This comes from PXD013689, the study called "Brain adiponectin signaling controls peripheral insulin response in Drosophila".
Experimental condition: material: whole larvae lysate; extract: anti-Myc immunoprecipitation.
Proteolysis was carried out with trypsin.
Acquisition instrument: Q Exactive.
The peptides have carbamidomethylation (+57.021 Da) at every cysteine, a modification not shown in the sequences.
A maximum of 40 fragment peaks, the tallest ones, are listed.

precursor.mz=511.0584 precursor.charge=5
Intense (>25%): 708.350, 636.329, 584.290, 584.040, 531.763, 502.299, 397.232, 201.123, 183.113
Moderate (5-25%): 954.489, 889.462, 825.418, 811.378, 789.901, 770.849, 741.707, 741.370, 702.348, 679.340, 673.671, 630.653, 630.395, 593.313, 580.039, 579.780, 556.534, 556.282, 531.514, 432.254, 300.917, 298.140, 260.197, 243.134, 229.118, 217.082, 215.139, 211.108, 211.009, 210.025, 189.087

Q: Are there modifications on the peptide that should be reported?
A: Negative.

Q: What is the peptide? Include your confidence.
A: SLEVSEEKANQREEEYKNQIK (confident)

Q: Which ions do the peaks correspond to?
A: 183.113 b2-18 | 189.087 internal SE-28 | 201.123 b2 | 211.108 internal EV-18 | 215.139 internal LE-28 | 217.082 internal SE | 229.118 internal EV | 243.134 internal LE | 260.197 y2 | 397.232 y6^2+ | 502.299 y4 | 593.313 y14^3+ | 630.395 y5 | 636.329 y15^3+ | 679.340 y16^3+ | 708.350 y17^3+ | 741.370 y18^3+ | 741.707 y18^3+ iso1 | 789.901 y12^2+ | 825.418 y13^2+ | 889.462 y14^2+

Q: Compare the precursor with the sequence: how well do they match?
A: Calculated m/z 511.0585 implies an error of -0.2 ppm.

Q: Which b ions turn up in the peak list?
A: b2.

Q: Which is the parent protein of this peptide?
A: Tropomyosin-1, isoforms 33/34 (Tm1, P49455), residues 206 to 226 (not unique: other genes encoding it, 3).

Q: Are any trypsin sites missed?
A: The sequence shows 3: after K8, R12 and K17.